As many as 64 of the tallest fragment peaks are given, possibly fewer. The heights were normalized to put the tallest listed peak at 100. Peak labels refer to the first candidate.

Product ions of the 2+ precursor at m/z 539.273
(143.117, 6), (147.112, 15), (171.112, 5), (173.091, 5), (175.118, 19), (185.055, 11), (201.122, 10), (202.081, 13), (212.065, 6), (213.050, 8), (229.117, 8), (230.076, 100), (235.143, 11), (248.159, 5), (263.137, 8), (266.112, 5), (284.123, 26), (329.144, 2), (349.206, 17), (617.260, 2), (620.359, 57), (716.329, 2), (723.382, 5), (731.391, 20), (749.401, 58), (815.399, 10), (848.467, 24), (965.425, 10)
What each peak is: y1 at 147.112, VE-28 internal at 201.122, a2 at 202.081, b2-18 at 212.065, b2-17 at 213.050, VE internal at 229.117, b2 at 230.076, y2 at 248.159, b3 at 329.144, y3 at 349.206, y6 at 620.359, y7-18 at 731.391, y7 at 749.401, y8 at 848.467
Assignment: DNVEGTLTTK
How sure: almost certain
Elemental formula: C44H76N12O19 | Matched intensity: 73% | Measured neutral mass: 1076.531 Da

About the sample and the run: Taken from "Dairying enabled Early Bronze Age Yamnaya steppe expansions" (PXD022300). Ancient dental calculus from individuals of the western Eurasian steppe, from the Eneolithic to the Late Bronze Age, was analysed by shotgun palaeoproteomics. The aim was to detect dietary milk proteins and their animal source, and to test whether dairying began at the start of the Early Bronze Age. Each run is one individual's calculus extract. Experimental condition: organism: Homo sapiens; material: dental calculus (ancient). Proteins were cut into peptides with trypsin. The spectra were recorded on Q Exactive HF.